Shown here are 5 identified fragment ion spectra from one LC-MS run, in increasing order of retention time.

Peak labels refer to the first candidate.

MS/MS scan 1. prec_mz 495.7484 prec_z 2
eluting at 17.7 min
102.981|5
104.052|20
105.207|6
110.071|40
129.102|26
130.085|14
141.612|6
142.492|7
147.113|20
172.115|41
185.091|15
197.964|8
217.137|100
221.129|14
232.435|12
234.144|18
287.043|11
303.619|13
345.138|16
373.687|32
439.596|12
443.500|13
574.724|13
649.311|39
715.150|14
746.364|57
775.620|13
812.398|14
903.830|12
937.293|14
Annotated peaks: {"a2": 217.137, "y7": 746.364, "y6": 649.311, "y7^2": 373.687, "y1-H2O": 129.102, "Imm-M": 104.052, "y1": 147.113, "y2": 234.144, "internal SQE": 345.138, "internal PS": 185.091, "y1-NH3": 130.085}
Leading candidate: MLPSQEASK 99%
Mods: none | Monoisotopic mass: 989.4852 Da | Order not fixed by the main ion series: M1-L2, S4-A7

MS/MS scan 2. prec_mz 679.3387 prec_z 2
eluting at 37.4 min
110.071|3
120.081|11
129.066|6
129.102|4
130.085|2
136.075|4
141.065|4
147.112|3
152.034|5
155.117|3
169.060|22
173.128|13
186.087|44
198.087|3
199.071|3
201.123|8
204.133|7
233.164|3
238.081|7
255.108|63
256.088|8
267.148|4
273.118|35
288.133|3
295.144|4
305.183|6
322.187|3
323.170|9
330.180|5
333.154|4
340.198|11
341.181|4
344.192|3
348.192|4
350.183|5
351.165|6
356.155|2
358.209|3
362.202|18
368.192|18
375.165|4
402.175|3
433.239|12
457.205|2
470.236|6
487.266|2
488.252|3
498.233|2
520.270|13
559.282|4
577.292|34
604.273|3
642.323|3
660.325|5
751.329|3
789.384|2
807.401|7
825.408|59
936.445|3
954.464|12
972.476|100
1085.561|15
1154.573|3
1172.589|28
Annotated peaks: {"y10": 972.476, "b3-H2O": 255.108, "y9": 825.408, "b2": 186.087, "b3": 273.118, "y7": 577.292, "y12": 1172.589, "b2-NH3": 169.060, "b4-H2O": 368.192, "y4": 362.202, "y11": 1085.561, "internal SI-CO": 173.128, "y6": 520.270, "y10-H2O": 954.464, "y5": 433.239, "Imm-F": 120.081, "b3-NH3": 256.088, "internal SI": 201.123, "y2": 204.133, "y9-H2O": 807.401, "internal AG": 129.066, "y3": 305.183, "internal SIF-H2O": 330.180, "y8-H2O": 660.325, "y1-H2O": 129.102, "internal SIF": 348.192, "internal FF-CO": 267.148, "internal FF": 295.144, "y7-H2O": 559.282, "y4-H2O": 344.192, "y1": 147.112, "y12-H2O": 1154.573, "y1-NH3": 130.085}
Leading candidate: GQSIFFTGSAGTGK 99%
Mods: none | Monoisotopic mass: 1356.6674 Da | Order not fixed by the main ion series: G1-Q2, F6-T7

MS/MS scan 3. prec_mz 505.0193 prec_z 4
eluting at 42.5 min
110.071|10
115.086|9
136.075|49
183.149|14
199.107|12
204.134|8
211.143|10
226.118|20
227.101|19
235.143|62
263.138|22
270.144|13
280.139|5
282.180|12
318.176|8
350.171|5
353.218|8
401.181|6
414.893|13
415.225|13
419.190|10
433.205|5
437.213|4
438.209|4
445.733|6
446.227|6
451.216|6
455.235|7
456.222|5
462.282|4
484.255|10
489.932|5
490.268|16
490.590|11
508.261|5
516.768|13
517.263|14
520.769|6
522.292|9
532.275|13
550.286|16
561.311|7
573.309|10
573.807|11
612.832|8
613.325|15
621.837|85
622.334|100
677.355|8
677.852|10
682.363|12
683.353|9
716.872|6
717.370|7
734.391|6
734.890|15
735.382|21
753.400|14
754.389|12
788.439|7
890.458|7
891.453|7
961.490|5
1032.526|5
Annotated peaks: {"y13^2 iso1": 622.334, "y13^2": 621.837, "a2": 235.143, "Imm-Y": 136.075, "b2": 263.138, "internal PQ": 226.118, "b5": 550.286, "y13-NH3^2": 613.325, "y8": 753.400, "internal LP-CO": 183.149, "b5-H2O": 532.275, "y13^3 iso1": 415.225, "y13^3": 414.893, "y11^2": 516.768, "y7": 682.363, "internal PLA": 282.180, "y12^2 iso1": 573.807, "y14-NH3^2 iso1": 677.852, "Imm-H": 110.071, "b4-H2O": 419.190, "internal LP": 211.143, "y12^2": 573.309, "a5": 522.292, "y14-NH3^2": 677.355, "y3": 318.176, "y2": 204.134, "internal PLAA": 353.218, "internal PLAAHA": 561.311, "y9 iso1": 891.453, "y9": 890.458, "y4": 455.235, "y15^2": 734.391, "y9^2": 445.733, "y10": 961.490, "b3": 350.171, "y15^3": 489.932, "y11": 1032.526, "y11-NH3^2": 508.261, "internal AAH": 280.139, "y4-NH3": 438.209}
Leading candidate: YVSSLPQPLAAHAGAVHNGK 99%
Mods: none | Monoisotopic mass: 2016.0541 Da | Order not fixed by the main ion series: Y1-V2, S4-L5, P6-Q7, G14-V16, G19-K20

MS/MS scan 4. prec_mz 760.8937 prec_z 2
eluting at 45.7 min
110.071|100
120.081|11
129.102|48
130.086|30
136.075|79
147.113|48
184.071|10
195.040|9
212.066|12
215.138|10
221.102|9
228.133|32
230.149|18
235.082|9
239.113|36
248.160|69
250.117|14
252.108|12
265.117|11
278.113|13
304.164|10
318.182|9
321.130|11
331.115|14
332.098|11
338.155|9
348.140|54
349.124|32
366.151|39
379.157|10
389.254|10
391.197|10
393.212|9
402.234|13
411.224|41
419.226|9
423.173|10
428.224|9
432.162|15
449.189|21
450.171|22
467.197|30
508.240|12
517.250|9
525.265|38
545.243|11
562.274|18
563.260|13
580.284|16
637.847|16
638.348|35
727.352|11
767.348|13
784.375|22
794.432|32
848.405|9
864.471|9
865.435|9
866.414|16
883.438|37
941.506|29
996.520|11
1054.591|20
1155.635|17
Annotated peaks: {"Imm-H": 110.071, "Imm-Y": 136.075, "y2": 248.160, "b3-H2O": 348.140, "y1-H2O": 129.102, "y1": 147.113, "y3": 411.224, "b3": 366.151, "y4": 525.265, "b8": 883.438, "internal HT": 239.113, "y5": 638.348, "b3-NH3": 349.124, "internal LN": 228.133, "y7": 794.432, "b4": 467.197, "y1-NH3": 130.086, "y8": 941.506, "b4-NH3": 450.171, "b7": 784.375, "b4-H2O": 449.189, "y9": 1054.591, "y2-H2O": 230.149, "b5-H2O": 562.274, "y10": 1155.635, "b5": 580.284, "y11-H2O^2": 637.847, "b8-NH3": 866.414, "internal NY-CO": 250.117, "internal NY": 278.113, "b5-NH3": 563.260, "b7-NH3": 767.348, "internal NH": 252.108, "y4-NH3": 508.240, "b2-NH3": 212.066, "b9": 996.520, "internal YT": 265.117, "Imm-F": 120.081, "b6": 727.352, "internal TL": 215.138, "internal FGV": 304.164, "internal LNY": 391.197, "internal NYT": 379.157, "a3": 338.155, "y3-H2O": 393.212, "b8-H2O": 865.435, "internal TLFG": 419.226, "internal HT-H2O": 221.102, "internal LFG": 318.182}
Leading candidate: NNHTLFGVLNYTK 99%
Mods: none | Monoisotopic mass: 1519.7783 Da | Order not fixed by the main ion series: N1-H3

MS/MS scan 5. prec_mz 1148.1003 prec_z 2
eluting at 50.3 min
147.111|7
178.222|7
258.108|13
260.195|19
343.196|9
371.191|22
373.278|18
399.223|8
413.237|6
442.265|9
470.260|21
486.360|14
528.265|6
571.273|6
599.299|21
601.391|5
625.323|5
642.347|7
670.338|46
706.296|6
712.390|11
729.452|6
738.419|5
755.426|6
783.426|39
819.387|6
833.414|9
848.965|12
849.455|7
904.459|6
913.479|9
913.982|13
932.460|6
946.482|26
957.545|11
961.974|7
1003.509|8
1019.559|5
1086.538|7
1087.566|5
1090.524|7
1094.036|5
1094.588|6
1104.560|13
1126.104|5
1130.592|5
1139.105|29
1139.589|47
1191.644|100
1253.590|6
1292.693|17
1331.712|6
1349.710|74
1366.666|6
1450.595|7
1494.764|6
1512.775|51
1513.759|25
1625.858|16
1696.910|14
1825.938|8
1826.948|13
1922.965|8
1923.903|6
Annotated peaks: {"y10": 1191.644, "y12": 1349.710, "y13": 1512.775, "precursor-NH3^2": 1139.589, "b7": 670.338, "b8": 783.426, "precursor-H2O^2": 1139.105, "b9": 946.482, "b4": 371.191, "b5": 470.260, "b6": 599.299, "y2": 260.195, "y3": 373.278, "y11": 1292.693, "y14": 1625.858, "y4": 486.360, "y15": 1696.910, "y16 iso1": 1826.948, "b3": 258.108, "y16^2 iso1": 913.982, "b11": 1104.560, "y15^2": 848.965, "y8": 957.545, "y16^2": 913.479, "a4": 343.196, "a5": 442.265, "b10": 1003.509, "internal ADLV": 399.223, "y16": 1825.938, "a7": 642.347, "b11-H2O": 1086.538, "y1": 147.111, "b18^2": 961.974, "y12-H2O": 1331.712, "y13-H2O": 1494.764, "y9": 1094.588, "a8": 755.426, "internal LVEA": 413.237, "y6": 729.452, "y16-H2O^2": 904.459, "y5": 601.391, "y18^2": 1019.559}
Leading candidate: AADLVEALYGTPHNNQDIILK 99%
Mods: none | Monoisotopic mass: 2294.1907 Da | Order not fixed by the main ion series: A1-D3

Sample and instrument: Sample details: run type: standard. Fragmentation type: HCD. These are synthetic peptides, not a digest.